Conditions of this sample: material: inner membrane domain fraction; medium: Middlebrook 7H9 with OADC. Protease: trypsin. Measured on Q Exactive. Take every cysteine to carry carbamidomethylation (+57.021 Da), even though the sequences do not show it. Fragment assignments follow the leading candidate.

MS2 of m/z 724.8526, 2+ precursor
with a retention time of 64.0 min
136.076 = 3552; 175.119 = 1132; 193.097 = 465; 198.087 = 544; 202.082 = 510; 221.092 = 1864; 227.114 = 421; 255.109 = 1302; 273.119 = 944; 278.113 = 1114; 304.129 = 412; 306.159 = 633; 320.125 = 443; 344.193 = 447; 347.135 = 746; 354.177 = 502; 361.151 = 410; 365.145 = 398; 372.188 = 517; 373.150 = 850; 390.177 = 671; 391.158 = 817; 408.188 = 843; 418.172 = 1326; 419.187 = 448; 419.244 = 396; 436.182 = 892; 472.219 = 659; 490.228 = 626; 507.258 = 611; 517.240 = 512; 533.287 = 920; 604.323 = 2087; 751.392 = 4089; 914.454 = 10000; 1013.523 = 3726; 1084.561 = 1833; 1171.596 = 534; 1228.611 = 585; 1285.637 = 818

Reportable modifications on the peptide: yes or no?
No modifications to list.

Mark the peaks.
914.454 (y7) | 751.392 (y6) | 1013.523 (y8) | 136.076 (imm Y) | 604.323 (y5) | 221.092 (b2) | 1084.561 (y9) | 418.172 (b5-H2O) | 175.119 (y1) | 278.113 (b3) | 273.119 (internal-GGSA) | 533.287 (y4) | 436.182 (b5) | 408.188 (a5) | 1285.637 (y12) | 347.135 (b4-H2O) | 306.159 (y2) | 1228.611 (y11) | 1171.596 (y10) | 517.240 (b6-H2O) | 202.082 (internal-GGS) | 193.097 (a2) | 365.145 (b4) | 419.244 (y3)

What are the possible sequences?
YGGSAVYFANIMR (very high, 99%)